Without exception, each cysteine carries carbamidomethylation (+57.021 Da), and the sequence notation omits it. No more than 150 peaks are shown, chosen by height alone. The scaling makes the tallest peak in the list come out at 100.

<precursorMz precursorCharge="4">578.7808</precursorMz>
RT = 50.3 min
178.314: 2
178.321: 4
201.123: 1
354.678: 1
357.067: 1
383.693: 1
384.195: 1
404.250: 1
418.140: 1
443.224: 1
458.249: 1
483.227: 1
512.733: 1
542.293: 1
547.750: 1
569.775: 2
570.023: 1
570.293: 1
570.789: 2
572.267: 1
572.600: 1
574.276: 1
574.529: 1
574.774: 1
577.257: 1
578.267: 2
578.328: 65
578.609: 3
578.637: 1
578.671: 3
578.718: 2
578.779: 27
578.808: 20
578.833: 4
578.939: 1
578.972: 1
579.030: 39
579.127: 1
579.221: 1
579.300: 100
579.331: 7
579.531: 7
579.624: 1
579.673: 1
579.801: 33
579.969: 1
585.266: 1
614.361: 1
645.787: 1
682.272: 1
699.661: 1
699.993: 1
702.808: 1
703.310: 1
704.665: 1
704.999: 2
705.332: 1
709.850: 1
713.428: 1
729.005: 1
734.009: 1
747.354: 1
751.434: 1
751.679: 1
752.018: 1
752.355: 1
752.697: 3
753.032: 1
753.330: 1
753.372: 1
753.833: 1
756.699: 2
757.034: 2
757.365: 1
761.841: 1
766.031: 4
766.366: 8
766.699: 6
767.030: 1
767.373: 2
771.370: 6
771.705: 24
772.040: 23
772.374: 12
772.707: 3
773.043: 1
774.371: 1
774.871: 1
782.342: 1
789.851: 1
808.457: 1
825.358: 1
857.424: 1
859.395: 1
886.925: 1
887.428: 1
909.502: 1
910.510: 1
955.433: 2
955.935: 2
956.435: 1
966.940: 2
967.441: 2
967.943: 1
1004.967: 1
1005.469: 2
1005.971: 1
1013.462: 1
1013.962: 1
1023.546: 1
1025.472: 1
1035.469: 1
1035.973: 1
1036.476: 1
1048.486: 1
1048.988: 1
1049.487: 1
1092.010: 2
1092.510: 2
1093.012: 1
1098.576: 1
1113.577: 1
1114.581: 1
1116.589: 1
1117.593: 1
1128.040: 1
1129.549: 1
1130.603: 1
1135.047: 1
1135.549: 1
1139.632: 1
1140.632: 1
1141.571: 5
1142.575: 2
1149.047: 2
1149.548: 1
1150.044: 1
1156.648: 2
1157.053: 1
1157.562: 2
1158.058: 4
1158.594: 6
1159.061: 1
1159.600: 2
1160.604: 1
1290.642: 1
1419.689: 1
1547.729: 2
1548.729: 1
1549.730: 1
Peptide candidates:
1) LSSVFISGTNHEEEQPCHLK	99%
Calculated monoisotopic mass: 2311.0903 Da; Intensity explained: 16%; Bonds covered: 16 of 19; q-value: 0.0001; Precursor neutral mass: 2311.094 Da; Order not shown by the fragments: L1-S2, F5-I6, Q15-P16
Identified fragments: {"201.123": "b2", "383.693": "z6 2+", "384.195": "z6 2+ M+1", "404.250": "c4", "512.733": "z8 2+", "574.276": "precursor-H2O 4+", "578.779": "precursor 4+", "585.266": "y9 2+", "645.787": "z10 2+", "702.808": "z11 2+", "703.310": "z11 2+ M+1", "704.665": "y18 3+", "704.999": "y18 3+ M+1", "705.332": "y18 3+ M+2", "709.850": "c13 2+", "751.434": "c7", "771.370": "precursor 3+", "774.371": "c14 2+", "774.871": "c14 2+ M+1", "789.851": "y13 2+", "808.457": "c8", "825.358": "z14 2+", "886.925": "c16 2+", "887.428": "c16 2+ M+1", "909.502": "c9", "910.510": "c9 M+1", "955.433": "z16 2+", "955.935": "z16 2+ M+1", "956.435": "z16 2+ M+2", "966.940": "c17 2+", "967.441": "c17 2+ M+1", "967.943": "c17 2+ M+2", "1004.967": "z17 2+", "1005.469": "z17 2+ M+1", "1005.971": "z17 2+ M+2", "1023.546": "c10", "1025.472": "z8+H", "1035.469": "c18 2+", "1035.973": "c18 2+ M+1", "1036.476": "c18 2+ M+2", "1048.486": "z18 2+", "1048.988": "z18 2+ M+1", "1049.487": "z18 2+ M+2", "1092.010": "c19 2+", "1092.510": "c19 2+ M+1", "1093.012": "c19 2+ M+2", "1159.600": "c11-H", "1160.604": "c11-H M+1", "1547.729": "c14", "1548.729": "c14 M+1", "1549.730": "c14 M+2"}

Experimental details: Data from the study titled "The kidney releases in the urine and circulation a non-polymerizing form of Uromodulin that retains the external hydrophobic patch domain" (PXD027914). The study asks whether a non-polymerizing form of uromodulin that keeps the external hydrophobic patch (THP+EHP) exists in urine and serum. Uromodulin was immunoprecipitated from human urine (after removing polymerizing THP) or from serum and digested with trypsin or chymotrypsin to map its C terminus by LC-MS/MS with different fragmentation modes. Sample conditions: organism: Homo sapiens; method: Orbitrap Fusion Lumos, trypsin digest, EThcD. Digested with trypsin. Fragmentation used: EThcD.